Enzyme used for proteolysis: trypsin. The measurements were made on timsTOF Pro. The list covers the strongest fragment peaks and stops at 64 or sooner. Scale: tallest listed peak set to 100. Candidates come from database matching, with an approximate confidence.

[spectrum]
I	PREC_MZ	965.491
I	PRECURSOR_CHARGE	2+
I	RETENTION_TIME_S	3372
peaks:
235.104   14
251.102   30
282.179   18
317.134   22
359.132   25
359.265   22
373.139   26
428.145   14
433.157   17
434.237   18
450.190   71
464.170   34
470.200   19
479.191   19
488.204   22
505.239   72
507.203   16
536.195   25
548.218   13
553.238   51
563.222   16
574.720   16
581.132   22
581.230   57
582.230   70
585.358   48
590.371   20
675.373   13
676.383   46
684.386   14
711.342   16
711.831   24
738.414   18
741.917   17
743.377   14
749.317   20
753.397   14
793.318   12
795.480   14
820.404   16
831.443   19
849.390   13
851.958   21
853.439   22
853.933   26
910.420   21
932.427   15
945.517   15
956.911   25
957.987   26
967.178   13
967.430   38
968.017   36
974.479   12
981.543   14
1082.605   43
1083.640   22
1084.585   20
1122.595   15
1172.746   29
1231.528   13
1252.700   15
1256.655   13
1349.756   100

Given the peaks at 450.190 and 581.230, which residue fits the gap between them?
The spacing comes out at 131.040. That corresponds to methionine (M), residue mass 131.040.

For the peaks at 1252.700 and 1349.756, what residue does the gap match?
For a gap of 97.056, the match is proline (P), with residue mass 97.053.

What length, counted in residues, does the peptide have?
The peptide is 18 residues long.

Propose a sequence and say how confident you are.
YSQAMPAVTEGPIPEVLK, 99%

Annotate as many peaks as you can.
251.102 b2 | 359.265 y3 | 450.190 b4 | 553.238 a5 | 563.222 b5-H2O | 581.230 b5 | 585.358 y5 | 675.373 y13²⁺ | 749.317 b7 | 795.480 y7 | 831.443 y16-H2O²⁺ | 932.427 b9-NH3 | 981.543 y9 | 1082.605 y10 | 1252.700 y12 | 1349.756 y13

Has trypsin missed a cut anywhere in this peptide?
Count: 0.